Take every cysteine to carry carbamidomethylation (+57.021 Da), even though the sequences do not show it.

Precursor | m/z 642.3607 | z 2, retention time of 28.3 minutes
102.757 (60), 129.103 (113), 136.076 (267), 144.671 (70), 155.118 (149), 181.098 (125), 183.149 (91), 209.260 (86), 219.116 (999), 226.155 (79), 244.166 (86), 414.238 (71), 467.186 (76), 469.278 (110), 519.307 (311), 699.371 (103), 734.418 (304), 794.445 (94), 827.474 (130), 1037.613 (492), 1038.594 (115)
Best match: M[Oxidation]VPLLNKNNPK
Confidence: highly likely
Calculated monoisotopic mass: 1282.7067 Da
Precursor error: +0.1 ppm
Intensity explained: 58%
Backbone bonds with an ion: 3 of 10
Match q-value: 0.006
Taxon: Homo sapiens
Neutral mass: 1282.707 Da
Stretches of unproven order: M1-V2, P3-L4, L5-N9, P10-K11
Fragment ions: y1-H2O = 129.103 | a2 = 219.116 | y2-H2O = 226.155 | y2 = 244.166 | y7^2+ = 414.238 | y9^2+ = 519.307 | y7 = 827.474 | y9 = 1037.613

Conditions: Organism of origin: Homo sapiens. Conditions of this sample: run type: fraction series; material: kidney cortex biopsy, pooled; fraction: gel slice 09. Proteolysis: trypsin. Tandem mass spectra were obtained on Q Exactive HF.